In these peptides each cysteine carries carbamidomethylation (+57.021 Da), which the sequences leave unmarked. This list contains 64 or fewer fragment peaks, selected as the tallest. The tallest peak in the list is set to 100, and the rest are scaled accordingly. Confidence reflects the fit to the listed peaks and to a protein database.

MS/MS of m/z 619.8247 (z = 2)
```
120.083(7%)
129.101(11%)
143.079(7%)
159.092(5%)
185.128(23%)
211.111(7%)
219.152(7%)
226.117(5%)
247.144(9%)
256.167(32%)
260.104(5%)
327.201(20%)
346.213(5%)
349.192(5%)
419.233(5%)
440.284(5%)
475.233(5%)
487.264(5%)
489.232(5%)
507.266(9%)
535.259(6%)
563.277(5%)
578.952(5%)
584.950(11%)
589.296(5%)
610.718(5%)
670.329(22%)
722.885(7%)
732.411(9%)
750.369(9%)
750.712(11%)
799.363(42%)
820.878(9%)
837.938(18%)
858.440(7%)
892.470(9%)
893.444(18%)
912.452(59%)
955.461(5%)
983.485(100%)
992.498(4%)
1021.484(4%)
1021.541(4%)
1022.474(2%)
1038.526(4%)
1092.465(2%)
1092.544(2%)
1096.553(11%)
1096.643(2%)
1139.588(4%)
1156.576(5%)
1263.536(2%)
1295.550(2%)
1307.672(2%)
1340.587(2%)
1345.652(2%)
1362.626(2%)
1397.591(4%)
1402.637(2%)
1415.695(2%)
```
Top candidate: AAIALEYSAAMK - 99%
Mods: none; Chemical formula: C55H91N13O17S; Theoretical neutral mass: 1237.6377 Da; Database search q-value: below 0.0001
Assignments: 129.101 [y_1-18], 143.079 [b_2], 185.128 [internal AI], 256.167 [b_3], 327.201 [b_4], 349.192 [y_3], 440.284 [b_5], 507.266 [y_5], 670.329 [y_6], 799.363 [y_7], 912.452 [y_8], 983.485 [y_9], 1092.544 [b_11], 1096.553 [y_10]

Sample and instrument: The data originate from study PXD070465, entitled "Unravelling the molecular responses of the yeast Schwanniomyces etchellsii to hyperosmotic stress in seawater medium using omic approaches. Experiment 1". Sample details: organism: Schwanniomyces etchellsii; strain: CECT 11406; material: yeast cells. The protease used was trypsin. The measurements were made on TripleTOF 6600+.